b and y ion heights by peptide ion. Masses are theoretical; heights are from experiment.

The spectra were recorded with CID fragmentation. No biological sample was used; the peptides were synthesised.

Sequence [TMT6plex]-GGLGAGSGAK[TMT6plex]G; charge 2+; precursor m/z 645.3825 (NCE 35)
287.192 8 b_1
344.213 21 b_2
417.238 2 y_8++
433.297 17 y_2
457.297 45 b_3
473.780 2 y_9++
502.290 4 y_10++
504.334 11 y_3
514.319 41 b_4
561.356 26 y_4
585.356 52 b_5
607.867 100 b_10++
705.409 46 y_6
729.409 14 b_7
776.446 16 y_7
786.431 10 b_8
833.468 63 y_8
857.468 14 b_9
946.552 9 y_9
1003.573 13 y_10

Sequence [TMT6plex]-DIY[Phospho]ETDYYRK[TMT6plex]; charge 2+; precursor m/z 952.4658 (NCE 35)
345.197 13 b_1
376.276 15 y_1
458.281 5 b_2
532.377 4 y_2
537.793 2 y_6++
695.440 8 y_3
701.311 4 b_3
764.832 6 b_9++
780.371 55 y_9++
830.353 12 b_4
858.503 100 y_4
931.401 11 b_5
973.530 6 y_5
1046.428 83 b_6
1074.578 13 y_6
1203.621 4 y_7
1209.491 4 b_7
1372.555 2 b_8
1446.650 5 y_8
1528.656 7 b_9
1559.734 11 y_9

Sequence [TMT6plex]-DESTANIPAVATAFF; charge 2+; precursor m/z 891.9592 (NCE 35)
485.239 4 y_4
556.277 8 y_5
655.345 4 y_6
662.319 2 b_4
733.357 4 b_5
823.435 65 y_8
847.399 10 b_6
936.519 4 y_9
960.484 100 b_7
1050.562 2 y_10
1128.573 8 b_9
1227.642 20 b_10
1298.679 6 b_11
1470.764 2 b_13

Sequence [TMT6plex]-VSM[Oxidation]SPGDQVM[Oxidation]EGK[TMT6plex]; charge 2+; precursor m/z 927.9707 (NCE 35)
433.297 50 y_2
650.338 25 b_4
919.439 100 b_7
936.502 75 y_6
1205.603 50 y_9
1422.644 25 b_11

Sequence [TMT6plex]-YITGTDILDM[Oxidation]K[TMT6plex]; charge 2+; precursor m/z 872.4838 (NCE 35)
376.276 24 y_1
393.234 20 b_1
432.757 2 y_5++
490.270 1 y_6++
506.318 20 b_2
523.311 55 y_2
540.794 1 y_7++
569.305 2 y_8++
607.365 15 b_3
638.338 11 y_3
664.387 10 b_4
676.371 2 y_10++
751.422 5 y_4
765.434 23 b_5
880.461 30 b_6
979.533 6 y_6
993.545 10 b_7
1080.581 6 y_7
1106.630 6 b_8
1137.602 16 y_8
1221.656 100 b_9
1238.650 21 y_9
1351.734 13 y_10
1368.692 7 b_10

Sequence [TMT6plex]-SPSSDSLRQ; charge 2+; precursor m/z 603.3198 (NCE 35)
303.178 1 y_2
317.202 30 b_1
416.262 2 y_3
445.222 2 y_8++
501.287 5 b_3
503.294 87 y_4
530.285 73 b_8++
588.319 16 b_4
618.321 2 y_5
703.346 100 b_5
705.353 3 y_6
790.378 13 b_6
792.385 2 y_7
889.437 47 y_8
903.462 14 b_7

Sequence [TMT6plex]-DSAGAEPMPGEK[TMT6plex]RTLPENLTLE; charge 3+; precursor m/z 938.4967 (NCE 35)
345.197 12 b_1
432.229 8 b_2
475.276 5 y_4
503.266 9 b_3
560.288 15 b_4
631.325 27 b_5
760.367 100 b_6
771.956 32 y_11++
814.921 5 b_12++
815.415 18 y_7
857.420 8 b_7
864.988 9 y_13++
892.972 11 b_13++
913.515 50 y_14++
943.496 5 b_14++
979.035 5 y_15++
988.461 29 b_8
1000.038 21 b_15++
1027.561 68 y_16++
1029.546 3 y_9
1048.564 3 b_16++
1092.083 8 y_17++
1113.085 14 b_17++
1127.601 6 y_18++
1142.535 2 b_10
1156.112 20 y_19++
1170.107 23 b_18++
1185.647 6 y_10
1191.630 15 y_20++
1226.649 17 b_19++
1235.146 41 y_21++
1271.578 17 b_11
1277.173 5 b_20++
1333.715 2 b_21++
1542.905 2 y_11
1826.022 6 y_14

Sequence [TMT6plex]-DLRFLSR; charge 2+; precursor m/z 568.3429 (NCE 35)
175.119 4 y_1
262.151 1 y_2
339.706 1 y_5++
345.197 45 b_1
375.235 1 y_3
381.229 2 b_4++
396.248 100 y_6++
437.771 4 b_5++
458.281 2 b_2
481.287 8 b_6++
522.303 9 y_4
614.382 3 b_3
791.489 38 y_6
874.535 1 b_5
961.567 8 b_6

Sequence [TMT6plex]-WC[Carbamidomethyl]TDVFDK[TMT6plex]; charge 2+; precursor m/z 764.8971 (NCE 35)
376.276 90 y_1
416.250 20 b_1
491.303 12 y_2
576.280 12 b_2
638.371 24 y_3
677.328 8 b_3
737.440 70 y_4
792.355 90 b_4
852.466 13 y_5
891.423 22 b_5
953.514 16 y_6
1038.492 14 b_6
1113.545 29 y_7
1153.519 100 b_7